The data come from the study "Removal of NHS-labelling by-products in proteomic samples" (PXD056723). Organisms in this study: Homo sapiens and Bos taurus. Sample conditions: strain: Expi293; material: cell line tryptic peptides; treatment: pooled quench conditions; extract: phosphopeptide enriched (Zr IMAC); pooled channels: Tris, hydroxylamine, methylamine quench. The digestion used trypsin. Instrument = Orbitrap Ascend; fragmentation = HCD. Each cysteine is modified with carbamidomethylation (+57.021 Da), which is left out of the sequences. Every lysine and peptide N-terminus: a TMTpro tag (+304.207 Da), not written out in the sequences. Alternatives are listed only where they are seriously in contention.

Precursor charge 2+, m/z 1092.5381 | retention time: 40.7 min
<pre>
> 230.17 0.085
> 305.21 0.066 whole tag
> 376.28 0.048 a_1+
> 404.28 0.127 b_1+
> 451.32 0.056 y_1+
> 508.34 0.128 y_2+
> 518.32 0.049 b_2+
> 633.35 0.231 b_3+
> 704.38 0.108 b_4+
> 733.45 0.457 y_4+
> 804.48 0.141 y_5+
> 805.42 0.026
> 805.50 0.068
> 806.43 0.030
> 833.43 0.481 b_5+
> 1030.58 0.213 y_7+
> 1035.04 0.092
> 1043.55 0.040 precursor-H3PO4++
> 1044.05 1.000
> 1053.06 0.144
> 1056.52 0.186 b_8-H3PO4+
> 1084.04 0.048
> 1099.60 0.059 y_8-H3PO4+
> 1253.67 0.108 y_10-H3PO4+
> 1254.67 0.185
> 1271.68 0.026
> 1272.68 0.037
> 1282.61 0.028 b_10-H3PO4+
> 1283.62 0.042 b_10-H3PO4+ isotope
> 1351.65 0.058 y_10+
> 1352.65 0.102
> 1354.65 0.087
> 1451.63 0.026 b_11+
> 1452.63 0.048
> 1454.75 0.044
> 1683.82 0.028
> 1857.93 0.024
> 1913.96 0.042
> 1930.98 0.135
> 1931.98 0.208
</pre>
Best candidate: VNDAEPGS(ph)PEAPQGK
How sure: firm
Formula: C78[13C]14H149N20[15N]4O34P
Monoisotopic mass: 2183.0757 Da
Mass error: -6.4 ppm
Share of listed intensity explained: 52%
Backbone bonds with an ion: 10 of 14
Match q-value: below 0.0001
Taxon: Homo sapiens
Order not fixed by the main ion series: P6-S8, P9-E10, P12-Q13